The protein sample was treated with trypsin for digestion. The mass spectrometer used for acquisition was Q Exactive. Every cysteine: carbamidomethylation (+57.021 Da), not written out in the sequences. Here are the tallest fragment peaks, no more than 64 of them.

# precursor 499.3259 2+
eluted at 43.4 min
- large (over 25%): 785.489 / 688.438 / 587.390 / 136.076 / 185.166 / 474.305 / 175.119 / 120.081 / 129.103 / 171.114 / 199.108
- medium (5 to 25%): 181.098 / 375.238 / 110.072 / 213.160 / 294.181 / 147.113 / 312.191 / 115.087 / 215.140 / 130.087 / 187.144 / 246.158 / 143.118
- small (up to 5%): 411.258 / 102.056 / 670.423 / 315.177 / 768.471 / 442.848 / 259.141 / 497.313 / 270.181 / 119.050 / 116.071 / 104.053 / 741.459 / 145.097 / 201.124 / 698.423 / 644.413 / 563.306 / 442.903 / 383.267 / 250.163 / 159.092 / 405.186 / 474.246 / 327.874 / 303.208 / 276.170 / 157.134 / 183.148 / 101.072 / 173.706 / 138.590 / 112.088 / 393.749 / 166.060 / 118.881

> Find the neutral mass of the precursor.
From (m/z − 1.00728) × 2 we get 996.637 Da.

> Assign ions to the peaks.
* 785.489 = y7
* 688.438 = y6
* 587.390 = y5
* 185.166 = a2
* 474.305 = y4
* 175.119 = y1
* 171.114 = int PT-CO
* 199.108 = int PT
* 181.098 = int PT-H2O
* 375.238 = y3
* 213.160 = b2
* 294.181 = int PTI-H2O
* 312.191 = int PTI
* 215.140 = int TI
* 187.144 = int TI-CO
* 411.258 = b4
* 670.423 = y6-H2O
* 768.471 = y7-NH3
* 259.141 = y2-NH3
* 201.124 = int VT
* 383.267 = a4
* 276.170 = y2
* 112.088 = imm. R-NH3

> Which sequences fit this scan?
IVPTIVVTR
P(correct): 0.99
Also possible: nothing close

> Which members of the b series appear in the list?
b2 and b4.

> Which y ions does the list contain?
y1, y2, y3, y4, y5, y6 and y7.

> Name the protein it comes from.
LacI family transcriptional regulator (FUT82_08970, A0A0B7GY34, Treponema phagedenis), residues 88 to 96.

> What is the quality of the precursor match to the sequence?
The error is +4.1 ppm, given a calculated m/z of 499.3239.